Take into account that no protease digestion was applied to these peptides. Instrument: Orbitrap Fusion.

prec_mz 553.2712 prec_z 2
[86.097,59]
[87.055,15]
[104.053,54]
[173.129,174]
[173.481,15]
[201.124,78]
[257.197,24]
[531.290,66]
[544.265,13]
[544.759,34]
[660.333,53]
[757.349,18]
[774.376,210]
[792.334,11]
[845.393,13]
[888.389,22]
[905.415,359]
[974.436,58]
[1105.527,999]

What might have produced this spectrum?
SLMNENREL (prob. 0.99)

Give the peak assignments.
531.290 [y4] | 660.333 [y5] | 774.376 [y6] | 905.415 [y7] | 201.124 [b2] | 845.393 [b7] | 974.436 [b8] | 757.349 [y6-NH3] | 888.389 [y7-NH3] | 173.129 [a2] | 544.265 [p-H2O^2+] | 544.759 [p-NH3^2+] | 1105.527 [p] | 86.097 [imm. L/I] | 87.055 [imm. N] | 104.053 [imm. M]

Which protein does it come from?
Coiled-coil domain-containing protein 18 (CCDC18, Q5T9S5), residues 359 to 367.

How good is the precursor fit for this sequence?
The error is +4.1 ppm relative to the theoretical m/z of 553.2690.